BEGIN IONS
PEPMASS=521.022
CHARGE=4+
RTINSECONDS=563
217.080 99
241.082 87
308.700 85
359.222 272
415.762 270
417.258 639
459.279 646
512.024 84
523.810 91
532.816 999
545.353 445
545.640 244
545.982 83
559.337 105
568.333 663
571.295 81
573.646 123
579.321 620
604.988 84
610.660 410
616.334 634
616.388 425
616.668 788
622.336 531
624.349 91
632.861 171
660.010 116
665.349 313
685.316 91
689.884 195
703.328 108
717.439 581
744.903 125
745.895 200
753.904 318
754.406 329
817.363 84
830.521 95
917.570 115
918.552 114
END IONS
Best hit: SEETKQNEAFSLTAKGKGR (0.99)
Molecular formula: C87H145N27O32 | Calculated mass: 2080.0549 Da | From protein: Complement C3 (C3, P01027) | Location: 1321-1339 | Measured neutral mass: 2080.059 Da | Residues whose order the peaks leave open: G16-R19
Peak labels:
- 417.258: y4
- 545.353: y5
- 616.388: y6
- 308.700: y6^2+
- 717.439: y7
- 359.222: y7^2+
- 830.521: y8
- 415.762: y8^2+
- 917.570: y9
- 459.279: y9^2+
- 532.816: y10^2+
- 568.333: y11^2+
- 632.861: y12^2+
- 689.884: y13^2+
- 753.904: y14^2+
- 545.640: y15^3+
- 579.321: y16^3+
- 622.336: y17^3+
- 665.349: y18^3+
- 217.080: b2
- 703.328: b6
- 817.363: b7
- 523.810: y10-H2O^2+
- 559.337: y11-H2O^2+
- 624.349: y12-NH3^2+
- 744.903: y14-H2O^2+
- 685.316: b6-H2O
- 754.406: y14^2+ 13C

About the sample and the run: Derived from Mus musculus. Conditions of this sample: material: plasma; extract: endogenous peptide extract. The spectra come from peptides that were not subjected to protease digestion. Instrument used: timsTOF HT.